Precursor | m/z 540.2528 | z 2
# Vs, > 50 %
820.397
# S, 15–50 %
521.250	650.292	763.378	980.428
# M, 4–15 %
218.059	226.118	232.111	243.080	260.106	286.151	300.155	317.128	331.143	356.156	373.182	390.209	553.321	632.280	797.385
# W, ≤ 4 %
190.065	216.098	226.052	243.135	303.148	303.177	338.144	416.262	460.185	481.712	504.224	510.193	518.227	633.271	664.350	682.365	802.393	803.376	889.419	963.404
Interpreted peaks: {"303.177": "y(2) +QR", "390.209": "y(3) +S", "521.250": "y(4) +M", "650.292": "y(5) +E", "763.378": "y(6) +L", "820.397": "y(7) +G", "980.428": "y(8) +C(cam)", "260.106": "b(2) +VC(cam)", "317.128": "b(3) +G", "286.151": "y(2)-NH3", "373.182": "y(3)-NH3", "504.224": "y(4)-NH3", "632.280": "y(5)-H2O", "633.271": "y(5)-NH3", "802.393": "y(7)-H2O", "803.376": "y(7)-NH3", "963.404": "y(8)-NH3", "481.712": "y(8)-H2O++", "232.111": "a(2)", "190.065": "internal C(cam)G-CO", "216.098": "internal SQ", "218.059": "internal C(cam)G", "243.135": "internal LE", "300.155": "internal GLE", "331.143": "internal C(cam)GL", "460.185": "internal C(cam)GLE"}
Sequence: VC(cam)GLEMSQR (confident)
Mods: carbamidomethylation on C2
Monoisotopic mass: 1078.4900 Da
Precursor mass error: +1.0 ppm
Matched intensity: 85%
Backbone bonds with an ion: 7 of 8

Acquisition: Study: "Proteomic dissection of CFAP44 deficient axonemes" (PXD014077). The sample was taken from Leishmania mexicana MHOM/GT/2001/U1103. Promastigotes extracted with 1% octylglucoside, then 1M NaCl; flagellar skeletons purified by sucrose gradient centrifugation; FASP tryptic digestion; LC-MS/MS on Q Exactive; label-free quantitation (SINQ). Experimental condition: strain: MHOM/GT/2001/U1103 Cas9 T7; material: flagellar skeletons (axonemes) of promastigotes; genotype: parental (Cas9 T7); extract: detergent- and salt-insoluble flagellar skeleton fraction. Proteins were proteolysed with trypsin. Spectra from Q Exactive, fragmentation method HCD.